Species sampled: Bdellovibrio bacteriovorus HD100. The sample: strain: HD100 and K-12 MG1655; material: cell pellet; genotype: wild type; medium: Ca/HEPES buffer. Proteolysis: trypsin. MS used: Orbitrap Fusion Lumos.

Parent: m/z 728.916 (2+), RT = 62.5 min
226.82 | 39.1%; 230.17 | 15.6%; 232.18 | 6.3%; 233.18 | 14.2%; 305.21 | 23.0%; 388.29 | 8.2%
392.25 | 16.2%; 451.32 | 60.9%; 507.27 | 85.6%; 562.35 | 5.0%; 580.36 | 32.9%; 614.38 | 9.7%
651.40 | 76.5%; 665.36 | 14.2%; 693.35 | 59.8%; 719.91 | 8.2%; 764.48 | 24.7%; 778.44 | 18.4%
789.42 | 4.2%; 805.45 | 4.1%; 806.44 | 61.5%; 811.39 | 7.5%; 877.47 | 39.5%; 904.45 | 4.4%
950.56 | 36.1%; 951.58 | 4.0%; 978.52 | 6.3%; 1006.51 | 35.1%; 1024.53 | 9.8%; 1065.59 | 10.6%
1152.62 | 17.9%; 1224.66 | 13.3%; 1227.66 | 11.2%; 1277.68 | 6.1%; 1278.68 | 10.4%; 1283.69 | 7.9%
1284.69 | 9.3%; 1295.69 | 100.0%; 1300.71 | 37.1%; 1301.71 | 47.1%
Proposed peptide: (+304.21)-SDWIAEK(+304.21)
Est. probability: 99%
PTMs: a TMTpro tag on the N-terminus and a TMTpro tag on K7; From protein: HemG protein (hemG, Q6MHT4); Residues: 393-399; Species: Bdellovibrio bacteriovorus
Ion assignments:
305.21: intact tag
392.25: b1
451.32: y1
507.27: b2
562.35: y2-H2O
580.36: y2
651.40: y3
665.36: a3
693.35: b3
719.91: parent-H2O^2
764.48: y4
778.44: a4
806.44: b4
877.47: b5
950.56: y5
978.52: a6
1006.51: b6
1065.59: y6